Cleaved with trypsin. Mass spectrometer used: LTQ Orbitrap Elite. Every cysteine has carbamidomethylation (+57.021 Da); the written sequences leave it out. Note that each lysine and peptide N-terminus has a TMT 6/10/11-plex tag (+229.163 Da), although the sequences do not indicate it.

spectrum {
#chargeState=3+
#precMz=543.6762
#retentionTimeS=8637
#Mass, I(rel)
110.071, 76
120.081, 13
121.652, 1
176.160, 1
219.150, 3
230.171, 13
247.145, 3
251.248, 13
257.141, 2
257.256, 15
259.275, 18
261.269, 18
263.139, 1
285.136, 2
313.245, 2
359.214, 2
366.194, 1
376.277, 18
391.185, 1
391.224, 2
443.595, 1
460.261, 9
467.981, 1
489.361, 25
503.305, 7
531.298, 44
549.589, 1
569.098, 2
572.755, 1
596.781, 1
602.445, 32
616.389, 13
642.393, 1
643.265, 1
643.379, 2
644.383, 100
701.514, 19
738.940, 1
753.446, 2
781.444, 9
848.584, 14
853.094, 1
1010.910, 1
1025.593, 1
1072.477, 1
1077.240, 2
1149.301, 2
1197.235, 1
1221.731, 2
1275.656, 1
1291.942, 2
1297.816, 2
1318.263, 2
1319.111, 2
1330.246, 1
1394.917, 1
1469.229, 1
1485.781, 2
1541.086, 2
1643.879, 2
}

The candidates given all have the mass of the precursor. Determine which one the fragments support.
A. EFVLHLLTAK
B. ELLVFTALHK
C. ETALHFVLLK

ETALHFVLLK (C). Ion types: b and y; matched: 2 for A, 2 for B and 11 for C.

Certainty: 0.99
Ion assignments: y1 (376.277), y2 (489.361), y3 (602.445), y4 (701.514), y5 (848.584), b1 (359.214), b2 (460.261), b3 (531.298), b4 (644.383), b5 (781.444), b5++ (391.224), a3 (503.305), a4 (616.389), a5 (753.446), FV-CO internal (219.150), FV internal (247.145), HF-CO internal (257.141), HF internal (285.136), imm(H) (110.071), imm(F) (120.081), cleaved tag (230.171)